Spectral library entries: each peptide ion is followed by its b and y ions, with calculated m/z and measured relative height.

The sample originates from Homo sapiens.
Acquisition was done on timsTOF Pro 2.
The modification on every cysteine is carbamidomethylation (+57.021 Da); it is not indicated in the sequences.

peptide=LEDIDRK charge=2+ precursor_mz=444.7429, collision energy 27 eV
243.1339   17 (b2); 303.2139   28 (y2); 358.1609   37 (b3); 418.2408   37 (y3); 471.2449   21 (b4);
531.3250   57 (y4); 586.2719   11 (b5); 646.3519   100 (y5); 742.3730   60 (b6); 775.3945   81 (y6)

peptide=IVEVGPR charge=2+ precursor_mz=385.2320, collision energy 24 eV
329.1932   11 (y3); 342.2024   11 (b3); 428.2616   33 (y4); 557.3042   100 (y5); 656.3726   43 (y6)

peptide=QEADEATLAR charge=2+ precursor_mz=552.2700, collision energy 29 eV
246.1561   9 (y2); 258.1085   10 (b2); 329.1456   5 (b3); 359.2401   17 (y3); 444.1725   3 (b4);
460.2878   46 (y4); 531.3250   42 (y5); 573.2151   2 (b5); 644.2522   2 (b6); 660.3675   48 (y6);
745.2999   1 (b7); 775.3945   49 (y7); 846.4316   100 (y8); 858.3840   1 (b8); 929.4211   2 (b9);
975.4742   18 (y9)

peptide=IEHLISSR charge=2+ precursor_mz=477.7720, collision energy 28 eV
243.1339   29 (b2); 262.1510   28 (y2); 349.1830   35 (y3); 380.1928   28 (b3); 462.2671   100 (y4);
493.2769   30 (b4); 575.3511   53 (y5); 606.3610   37 (b5); 693.3930   30 (b6); 712.4100   54 (y6);
841.4526   65 (y7)

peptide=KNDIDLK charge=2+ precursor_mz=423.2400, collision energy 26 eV
243.1452   14 (b2); 260.1969   50 (y2); 358.1721   14 (b3); 375.2238   7 (y3); 471.2562   29 (b4);
488.3079   28 (y4); 586.2831   43 (b5); 603.3348   32 (y5); 699.3672   16 (b6); 717.3777   100 (y6)

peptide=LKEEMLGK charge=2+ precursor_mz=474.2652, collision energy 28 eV
204.1343   12 (y2); 242.1863   8 (b2); 317.2183   10 (y3); 371.2289   8 (b3); 448.2588   13 (y4);
500.2715   5 (b4); 577.3014   14 (y5); 631.3120   16 (b5); 706.3440   100 (y6); 744.3961   10 (b6);
801.4175   10 (b7); 834.4390   33 (y7)

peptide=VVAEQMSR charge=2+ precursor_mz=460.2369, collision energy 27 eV
199.1441   14 (b2); 270.1812   6 (b3); 393.1915   15 (y3); 399.2238   11 (b4); 521.2501   21 (y4);
650.2927   26 (y5); 721.3298   100 (y6); 820.3982   22 (y7)

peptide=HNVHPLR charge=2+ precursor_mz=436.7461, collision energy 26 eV
252.1091   60 (b2); 288.2030   23 (y2); 351.1775   36 (b3); 385.2558   19 (y3); 488.2365   15 (b4);
522.3147   34 (y4); 585.2892   12 (b5); 621.3831   55 (y5); 698.3733   20 (b6); 735.4260   100 (y6)

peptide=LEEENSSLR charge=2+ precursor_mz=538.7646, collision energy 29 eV
243.1339   35 (b2); 372.1765   42 (b3); 462.2671   54 (y4); 501.2191   33 (b4); 576.3100   14 (y5);
705.3526   63 (y6); 834.3952   100 (y7); 963.4378   44 (y8)

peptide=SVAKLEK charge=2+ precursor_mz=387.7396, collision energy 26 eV
258.1448   8 (b3); 276.1554   52 (y2); 389.2395   78 (y3); 499.3239   50 (b5); 517.3344   89 (y4);
588.3715   100 (y5); 687.4399   55 (y6)

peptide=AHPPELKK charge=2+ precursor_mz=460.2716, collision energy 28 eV
209.1033   13 (b2); 306.1561   11 (b3); 388.2918   8 (y3); 532.2514   10 (b5); 614.3872   24 (y5);
645.3355   10 (b6); 711.4399   100 (y6); 773.4305   11 (b7); 848.4988   12 (y7)

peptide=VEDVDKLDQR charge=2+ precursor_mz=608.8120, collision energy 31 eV
229.1183   79 (b2); 303.1775   94 (y2); 344.1452   100 (b3); 418.2045   47 (y3); 531.2885   57 (y4);
659.3835   75 (y5); 686.3356   30 (b6); 774.4105   53 (y6); 799.4196   63 (b7); 873.4789   60 (y7);
914.4465   78 (b8); 988.5058   25 (y8); 1117.5483   59 (y9)

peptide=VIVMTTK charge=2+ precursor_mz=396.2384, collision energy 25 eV
213.1598   11 (b2); 248.1605   12 (y2); 349.2082   7 (y3); 480.2487   46 (y4); 579.3171   100 (y5);
692.4011   53 (y6)

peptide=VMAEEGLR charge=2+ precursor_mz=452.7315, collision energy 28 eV
231.1162   9 (b2); 288.2030   10 (y2); 345.2245   16 (y3); 431.1959   5 (b4); 474.2671   5 (y4);
603.3097   37 (y5); 674.3468   100 (y6); 805.3873   41 (y7)